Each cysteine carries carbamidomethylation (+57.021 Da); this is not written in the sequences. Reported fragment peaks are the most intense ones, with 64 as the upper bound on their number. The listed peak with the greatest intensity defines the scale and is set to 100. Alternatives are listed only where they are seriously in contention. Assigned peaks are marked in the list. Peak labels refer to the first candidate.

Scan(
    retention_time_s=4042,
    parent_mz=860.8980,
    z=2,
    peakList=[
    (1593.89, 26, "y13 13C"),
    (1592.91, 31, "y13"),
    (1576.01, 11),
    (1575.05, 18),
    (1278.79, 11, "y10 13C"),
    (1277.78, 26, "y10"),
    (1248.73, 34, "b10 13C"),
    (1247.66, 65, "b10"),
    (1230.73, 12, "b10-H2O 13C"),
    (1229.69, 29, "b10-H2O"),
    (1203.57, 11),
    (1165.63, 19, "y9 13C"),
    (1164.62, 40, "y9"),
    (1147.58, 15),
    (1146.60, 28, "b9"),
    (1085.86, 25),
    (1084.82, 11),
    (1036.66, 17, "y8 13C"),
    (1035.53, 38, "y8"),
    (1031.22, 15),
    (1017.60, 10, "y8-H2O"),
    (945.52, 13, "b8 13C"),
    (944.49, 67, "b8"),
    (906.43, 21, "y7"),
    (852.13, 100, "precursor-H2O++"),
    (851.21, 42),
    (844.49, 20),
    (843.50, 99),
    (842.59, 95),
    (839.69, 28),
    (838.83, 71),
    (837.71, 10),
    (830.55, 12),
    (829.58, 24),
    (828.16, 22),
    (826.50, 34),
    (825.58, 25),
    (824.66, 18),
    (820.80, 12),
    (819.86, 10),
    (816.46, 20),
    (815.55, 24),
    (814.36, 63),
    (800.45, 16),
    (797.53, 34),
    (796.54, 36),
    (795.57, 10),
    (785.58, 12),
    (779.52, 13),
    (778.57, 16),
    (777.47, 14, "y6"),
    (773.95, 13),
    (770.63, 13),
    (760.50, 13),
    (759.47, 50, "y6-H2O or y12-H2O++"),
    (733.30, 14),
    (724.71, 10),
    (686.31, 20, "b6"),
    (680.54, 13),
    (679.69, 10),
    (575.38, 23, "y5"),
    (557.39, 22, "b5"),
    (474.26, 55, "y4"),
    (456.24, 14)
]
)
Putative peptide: KGEELEEEW[Oxidation]TPTEK
How sure: 90%
Elemental formula: C74H113N17O30 | Theoretical neutral mass: 1719.7839 Da | Explained intensity: 44% | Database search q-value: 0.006 | Protein match: Adipocyte enhancer-binding protein 1 (AEBP1, Q8IUX7) | Protein positions: 369-382 | Observed mass: 1719.781 Da | Order taken from the database: G2-E4, P11-K14

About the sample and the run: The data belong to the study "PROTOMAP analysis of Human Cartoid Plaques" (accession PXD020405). Species: Homo sapiens. Sample conditions: material: carotid atherosclerotic plaque tissue; clinical group: carotid atherosclerosis; method: SDS-PAGE in-gel tryptic digest, label-free LC-MS/MS; fraction: gel band 2. Enzymatic digestion was performed using trypsin. MS/MS fragmentation: CID. Fragments were measured at unit resolution, so match them within 0.5 m/z.